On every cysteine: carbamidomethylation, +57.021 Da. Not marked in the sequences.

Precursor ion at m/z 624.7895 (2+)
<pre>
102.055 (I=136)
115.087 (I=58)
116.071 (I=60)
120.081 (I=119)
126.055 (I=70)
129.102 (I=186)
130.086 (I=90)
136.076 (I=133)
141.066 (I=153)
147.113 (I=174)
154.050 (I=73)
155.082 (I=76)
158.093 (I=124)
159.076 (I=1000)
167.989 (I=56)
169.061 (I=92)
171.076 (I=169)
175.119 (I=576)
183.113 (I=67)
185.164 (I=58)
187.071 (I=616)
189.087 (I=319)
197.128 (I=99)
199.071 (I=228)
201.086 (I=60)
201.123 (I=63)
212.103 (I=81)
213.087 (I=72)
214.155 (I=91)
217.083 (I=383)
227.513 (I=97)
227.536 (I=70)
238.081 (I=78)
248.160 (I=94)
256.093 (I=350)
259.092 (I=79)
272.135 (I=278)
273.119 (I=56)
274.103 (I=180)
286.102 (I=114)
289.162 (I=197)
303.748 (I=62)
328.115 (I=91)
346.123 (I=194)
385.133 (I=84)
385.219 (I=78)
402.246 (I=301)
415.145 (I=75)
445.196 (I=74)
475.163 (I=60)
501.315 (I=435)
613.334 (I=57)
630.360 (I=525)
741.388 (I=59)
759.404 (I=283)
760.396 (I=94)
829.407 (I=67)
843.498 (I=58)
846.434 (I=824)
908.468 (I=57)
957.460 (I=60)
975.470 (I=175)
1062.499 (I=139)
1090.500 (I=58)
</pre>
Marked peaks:
| m/z | ion |
|---|---|
| 175.119 | y_1 |
| 289.162 | y_2 |
| 402.246 | y_3 |
| 501.315 | y_4 |
| 630.360 | y_5 |
| 759.404 | y_6 |
| 846.434 | y_7 |
| 975.470 | y_8 |
| 1062.499 | y_9 |
| 187.071 | b_2 |
| 274.103 | b_3 |
| 158.093 | y_1-NH3 |
| 272.135 | y_2-NH3 |
| 385.219 | y_3-NH3 |
| 613.334 | y_5-NH3 |
| 741.388 | y_6-H2O |
| 829.407 | y_7-NH3 |
| 957.460 | y_8-H2O |
| 169.061 | b_2-H2O |
| 256.093 | b_3-H2O |
| 385.133 | b_4-H2O |
| 159.076 | a_2 |
| 189.087 | internal SE-CO |
| 199.071 | internal SE-H2O |
| 217.083 | internal SE |
| 259.092 | internal EE |
| 328.115 | internal ESE-H2O |
| 346.123 | internal ESE |
| 445.196 | internal SEEV |
| 102.055 | imm. E |
Top hit: DASESEEVINR (secure)
Molecular formula: C49H81N15O23 | Calculated mass: 1247.5630 Da | Precursor mass error: +1.2 ppm | Matched intensity: 73% | Bonds covered: 9 of 10 | Neutral mass: 1247.564 Da

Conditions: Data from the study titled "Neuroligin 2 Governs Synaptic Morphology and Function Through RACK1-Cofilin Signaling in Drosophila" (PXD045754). The sample originates from Drosophila melanogaster. Experimental condition: extract: affinity pull-down. Digestion was done with trypsin. The instrument was Q Exactive, and the fragmentation method was HCD.